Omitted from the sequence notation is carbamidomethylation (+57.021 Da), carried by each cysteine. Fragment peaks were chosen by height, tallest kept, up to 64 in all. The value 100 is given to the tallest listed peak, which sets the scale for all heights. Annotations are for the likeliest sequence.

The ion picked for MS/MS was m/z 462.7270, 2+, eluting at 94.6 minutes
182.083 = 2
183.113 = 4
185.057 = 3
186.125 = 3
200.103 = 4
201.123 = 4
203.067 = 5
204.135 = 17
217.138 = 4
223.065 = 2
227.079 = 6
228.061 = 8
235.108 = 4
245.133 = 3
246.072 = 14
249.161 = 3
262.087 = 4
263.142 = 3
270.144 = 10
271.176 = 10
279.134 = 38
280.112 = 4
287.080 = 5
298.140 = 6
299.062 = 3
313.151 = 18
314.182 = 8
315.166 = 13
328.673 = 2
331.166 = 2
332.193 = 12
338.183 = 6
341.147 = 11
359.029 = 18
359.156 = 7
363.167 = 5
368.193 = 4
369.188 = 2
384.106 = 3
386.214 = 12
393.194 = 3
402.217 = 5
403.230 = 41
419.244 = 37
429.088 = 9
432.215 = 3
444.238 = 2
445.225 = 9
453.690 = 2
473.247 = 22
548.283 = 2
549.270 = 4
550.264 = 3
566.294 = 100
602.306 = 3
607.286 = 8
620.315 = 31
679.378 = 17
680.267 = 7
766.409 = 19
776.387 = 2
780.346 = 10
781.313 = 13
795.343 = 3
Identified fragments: 204.135: y2 +GK, 332.193: y3 +Q, 403.230: y4 +A, 566.294: y5 +Y, 679.378: y6 +L, 766.409: y7 +S, 246.072: b2 +(carb)-DS, 359.156: b3 +L, 186.125: y2-H2O, 314.182: y3-H2O, 315.166: y3-NH3, 549.270: y5-NH3, 228.061: b2-H2O, 341.147: b3-H2O, 183.113: int(SL-H2O), 200.103: int(AQ), 201.123: int(SL), 235.108: int(YA), 363.167: int(YAQ)
Top hit: (carb)-DSLYAQGK [firm, 99%]
Mods: carbamylation on the N-terminus | Mass error: +5.0 ppm | Matched intensity: 45% | Bond coverage: 6 of 7 | Measured neutral mass: 923.439 Da | Order not fixed by the main ion series: G7-K8

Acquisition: Taxon: Homo sapiens. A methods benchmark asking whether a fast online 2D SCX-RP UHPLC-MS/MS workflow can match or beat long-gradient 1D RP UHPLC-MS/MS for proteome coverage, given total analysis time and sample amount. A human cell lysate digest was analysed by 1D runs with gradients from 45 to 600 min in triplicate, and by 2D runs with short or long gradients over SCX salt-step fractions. Sample conditions: run type: fraction series; material: cell lysate tryptic digest; method: 2D SCX-RP UHPLC-MS/MS, long gradients; fraction: SCX flow-through. The protein sample was treated with trypsin for digestion. Ions fragmented via HCD.